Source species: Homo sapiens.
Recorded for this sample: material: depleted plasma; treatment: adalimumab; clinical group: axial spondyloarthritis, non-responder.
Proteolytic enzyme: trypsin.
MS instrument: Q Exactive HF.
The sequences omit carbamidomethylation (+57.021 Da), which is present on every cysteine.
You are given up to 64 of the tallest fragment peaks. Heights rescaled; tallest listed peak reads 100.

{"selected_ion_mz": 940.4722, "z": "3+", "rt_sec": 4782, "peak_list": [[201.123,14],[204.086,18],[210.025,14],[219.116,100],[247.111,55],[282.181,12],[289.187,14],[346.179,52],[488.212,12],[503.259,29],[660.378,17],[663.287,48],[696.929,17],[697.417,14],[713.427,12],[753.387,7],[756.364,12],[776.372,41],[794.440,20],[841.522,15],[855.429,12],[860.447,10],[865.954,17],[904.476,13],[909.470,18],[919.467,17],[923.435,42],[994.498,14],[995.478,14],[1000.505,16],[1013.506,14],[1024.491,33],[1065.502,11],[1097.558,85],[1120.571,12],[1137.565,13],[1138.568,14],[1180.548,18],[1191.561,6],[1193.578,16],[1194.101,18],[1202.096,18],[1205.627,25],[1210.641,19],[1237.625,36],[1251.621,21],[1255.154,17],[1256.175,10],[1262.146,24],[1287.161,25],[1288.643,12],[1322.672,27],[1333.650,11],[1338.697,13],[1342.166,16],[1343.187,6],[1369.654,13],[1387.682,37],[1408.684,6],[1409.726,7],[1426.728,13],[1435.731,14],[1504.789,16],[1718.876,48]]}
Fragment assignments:
289.187 → y3
794.440 → y7
909.470 → y8
1024.491 → y9
1137.565 → y10
1251.621 → y11
1322.672 → y12
1435.731 → y13
1718.876 → y15
1120.571 → y20^2
1194.101 → y21^2
1237.625 → y22^2
1287.161 → y23^2
247.111 → b2
346.179 → b3
1013.506 → b18^2
201.123 → y2-17
919.467 → y16-18^2
1205.627 → y22-64^2
1255.154 → y23-64^2
282.181 → b3-64
663.287 → b6-18
776.372 → b7-18
1504.789 → b14-64
219.116 → a2
1138.568 → y10 iso1
Proposed sequence: M(ox)VVSM(ox)TLGLHPWIANIDDTQYLAAK - high
Modified residues: oxidation on M1 and oxidation on M5; Elemental formula: C126H199N31O38S2; Calculated monoisotopic mass: 2818.4034 Da; Bonds covered: 13 of 24; Protein: Beta-Ala-His dipeptidase (CNDP1, Q96KN2); Protein positions: 407-431; Taxon: Homo sapiens; Order taken from the database: M1-V2, T6-H10, P11-W12, T19-L22, A23-K25